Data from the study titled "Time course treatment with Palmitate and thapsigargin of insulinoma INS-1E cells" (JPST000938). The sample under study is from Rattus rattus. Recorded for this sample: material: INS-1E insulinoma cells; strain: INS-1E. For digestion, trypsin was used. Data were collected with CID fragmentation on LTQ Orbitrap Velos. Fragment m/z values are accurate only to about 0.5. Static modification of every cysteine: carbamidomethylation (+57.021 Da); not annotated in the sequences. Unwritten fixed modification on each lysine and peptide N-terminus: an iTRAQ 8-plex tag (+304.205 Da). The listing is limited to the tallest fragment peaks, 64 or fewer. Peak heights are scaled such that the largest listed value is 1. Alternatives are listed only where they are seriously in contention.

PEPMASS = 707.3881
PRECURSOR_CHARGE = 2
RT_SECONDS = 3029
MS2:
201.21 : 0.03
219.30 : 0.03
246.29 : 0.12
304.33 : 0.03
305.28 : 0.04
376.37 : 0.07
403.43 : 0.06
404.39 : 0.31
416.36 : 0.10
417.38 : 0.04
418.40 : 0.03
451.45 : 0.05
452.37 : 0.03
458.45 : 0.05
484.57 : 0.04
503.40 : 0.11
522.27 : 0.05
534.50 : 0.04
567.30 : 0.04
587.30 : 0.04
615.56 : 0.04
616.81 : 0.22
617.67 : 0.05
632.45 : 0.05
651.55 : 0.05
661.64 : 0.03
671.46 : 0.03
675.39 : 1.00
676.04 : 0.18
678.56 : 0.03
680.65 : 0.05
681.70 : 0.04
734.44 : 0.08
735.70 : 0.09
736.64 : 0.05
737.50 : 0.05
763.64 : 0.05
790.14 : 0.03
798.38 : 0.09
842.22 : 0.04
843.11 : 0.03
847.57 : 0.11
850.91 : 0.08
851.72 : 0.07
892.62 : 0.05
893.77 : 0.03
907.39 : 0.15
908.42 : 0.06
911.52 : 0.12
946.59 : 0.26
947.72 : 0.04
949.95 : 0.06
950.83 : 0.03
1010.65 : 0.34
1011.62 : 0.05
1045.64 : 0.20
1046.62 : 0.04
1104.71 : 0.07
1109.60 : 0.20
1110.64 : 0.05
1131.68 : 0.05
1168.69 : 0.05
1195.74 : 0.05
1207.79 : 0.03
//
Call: VVLFEM[Oxidation]EAR
Confidence: 99%
PTMs: oxidation on M6 | Precursor mass error: -1.7 ppm | Explained intensity: 25% | Bond coverage: 6 of 8 | Protein match: Copine 3 (Cpne3, D3ZLA3) | Observed mass: 1412.762 Da
Peak assignments:
m/z 1010.65: y8
m/z 404.39: b1
m/z 911.52: y7
m/z 246.29: y2
m/z 503.40: b2
m/z 798.38: y6
m/z 376.37: a1
m/z 763.64: b4
m/z 522.27: y4
m/z 892.62: b5
m/z 1011.62: y8+i
m/z 1168.69: b7
m/z 893.77: b5+i